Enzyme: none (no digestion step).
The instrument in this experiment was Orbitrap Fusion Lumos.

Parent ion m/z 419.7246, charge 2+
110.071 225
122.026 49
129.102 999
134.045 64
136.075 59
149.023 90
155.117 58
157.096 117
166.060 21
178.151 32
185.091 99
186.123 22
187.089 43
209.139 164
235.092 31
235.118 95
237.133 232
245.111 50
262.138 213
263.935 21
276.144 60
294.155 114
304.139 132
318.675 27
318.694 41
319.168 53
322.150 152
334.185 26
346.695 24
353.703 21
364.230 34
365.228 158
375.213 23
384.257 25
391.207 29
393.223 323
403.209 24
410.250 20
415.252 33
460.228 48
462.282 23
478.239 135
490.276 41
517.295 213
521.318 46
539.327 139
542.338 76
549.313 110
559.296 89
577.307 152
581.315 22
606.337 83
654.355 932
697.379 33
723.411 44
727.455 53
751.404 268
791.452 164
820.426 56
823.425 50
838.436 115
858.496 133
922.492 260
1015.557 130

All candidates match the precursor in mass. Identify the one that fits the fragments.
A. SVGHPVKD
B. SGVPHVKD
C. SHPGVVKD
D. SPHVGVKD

Answer D: SPHVGVKD.

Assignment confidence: confident
Annotation:
m/z 134.05: y1
m/z 262.14: y2
m/z 517.30: y5
m/z 654.36: y6
m/z 751.40: y7
m/z 185.09: b2
m/z 322.15: b3
m/z 478.24: b5
m/z 577.31: b6
m/z 245.11: y2-NH3
m/z 318.68: y6-H2O^2
m/z 319.17: y6-NH3^2
m/z 304.14: b3-H2O
m/z 403.21: b4-H2O
m/z 460.23: b5-H2O
m/z 559.30: b6-H2O
m/z 157.10: a2
m/z 294.16: a3
m/z 549.31: a6
m/z 838.44: p
m/z 209.14: int. HV-CO
m/z 235.12: int. PH
m/z 237.13: int. HV
m/z 334.19: int. PHV
m/z 384.26: int. VGVK
m/z 391.21: int. PHVG
m/z 393.22: int. HVGV
m/z 490.28: int. PHVGV
m/z 110.07: Imm-H